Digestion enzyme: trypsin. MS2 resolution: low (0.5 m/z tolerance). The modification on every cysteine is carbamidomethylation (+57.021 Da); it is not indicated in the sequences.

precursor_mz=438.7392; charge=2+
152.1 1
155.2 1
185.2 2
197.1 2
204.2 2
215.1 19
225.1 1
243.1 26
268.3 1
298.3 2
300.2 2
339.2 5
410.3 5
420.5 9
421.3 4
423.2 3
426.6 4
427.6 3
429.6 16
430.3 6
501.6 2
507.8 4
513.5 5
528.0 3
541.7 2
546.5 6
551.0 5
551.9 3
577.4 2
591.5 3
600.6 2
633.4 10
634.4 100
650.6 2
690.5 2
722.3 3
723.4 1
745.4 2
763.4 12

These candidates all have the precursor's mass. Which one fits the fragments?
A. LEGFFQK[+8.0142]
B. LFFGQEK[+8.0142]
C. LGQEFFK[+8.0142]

Answer A: LEGFFQK[+8.0142]. Matched b and y ions stand at 8 for A, 3 for B and 3 for C.

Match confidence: 0.99
Interpreted peaks: y1 155.2, y4 577.4, y5 634.4, y6 763.4, b2 243.1, b6 722.3, a2 215.1, precursor-H2O++ 429.6, b6 isotope 723.4